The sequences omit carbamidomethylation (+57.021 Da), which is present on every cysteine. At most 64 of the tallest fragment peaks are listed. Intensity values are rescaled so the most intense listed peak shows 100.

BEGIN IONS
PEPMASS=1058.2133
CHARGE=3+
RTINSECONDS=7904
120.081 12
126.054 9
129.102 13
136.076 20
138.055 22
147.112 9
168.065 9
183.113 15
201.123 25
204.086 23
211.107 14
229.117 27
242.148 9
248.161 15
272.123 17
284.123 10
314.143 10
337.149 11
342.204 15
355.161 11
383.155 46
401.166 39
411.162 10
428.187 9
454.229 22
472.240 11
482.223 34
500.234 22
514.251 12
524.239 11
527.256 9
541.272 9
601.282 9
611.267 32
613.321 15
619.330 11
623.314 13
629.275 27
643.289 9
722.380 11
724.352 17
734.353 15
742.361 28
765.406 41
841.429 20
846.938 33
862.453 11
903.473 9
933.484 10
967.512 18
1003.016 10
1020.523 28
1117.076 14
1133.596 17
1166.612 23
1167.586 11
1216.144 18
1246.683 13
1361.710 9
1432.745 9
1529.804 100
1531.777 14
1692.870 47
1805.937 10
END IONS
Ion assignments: y(1)+ +K at 147.112 | y(2)+ +T at 248.161 | y(5)+ +EEI at 619.330 | y(6)+ +D at 734.353 | y(7)+ +K at 862.453 | y(8)+ +A at 933.484 | y(9)+ +S at 1020.523 | y(10)+ +L at 1133.596 | y(11)+ +L at 1246.683 | y(12)+ +D at 1361.710 | y(13)+ +A at 1432.745 | y(14)+ +P at 1529.804 | y(14)++ at 765.406 | y(15)+ +Y at 1692.870 | y(15)++ at 846.938 | y(16)+ +I at 1805.937 | y(16)++ at 903.473 | y(18)++ +GA at 967.512 | y(19)++ +A at 1003.016 | y(21)++ +NN at 1117.076 | y(22)++ +V at 1166.612 | y(23)++ +V at 1216.144 | b(2)+ +EV at 229.117 | b(4)+ +GD at 401.166 | b(5)+ +V at 500.234 | b(6)+ +E at 629.275 | b(7)+ +I at 742.361 | b(8)+ +V at 841.429 | y(1)-H2O+ at 129.102 | b(2)-H2O+ at 211.107 | b(4)-H2O+ at 383.155 | b(5)-H2O+ at 482.223 | b(6)-H2O+ at 611.267 | b(7)-H2O+ at 724.352 | a(2)+ at 201.123 | a(5)+ at 472.240 | a(6)+ at 601.282 | internal-GAI at 242.148 | internal-VGD at 272.123 | internal-PAD at 284.123 | internal-NAGA at 314.143 | internal-VEI at 342.204 | Y immonium at 136.076
Candidates, best first:
- EVGDVEIVVNNAGAIYPADLLSAKDEEITK (near certain, 99%)
Monoisotopic mass: 3171.6187 Da | Mass error: -0.2 ppm | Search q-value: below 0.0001 | Neutral mass: 3171.618 Da | Residues the ladder does not order: E1-V2, G3-D4, G13-A14, E26-I28

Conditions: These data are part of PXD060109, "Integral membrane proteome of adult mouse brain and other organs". Species: Mus musculus. Experimental condition: genotype: wild type; material: intestine; extract: integral membrane fraction (carbonate-extracted); time: adult. Digestion was done with trypsin.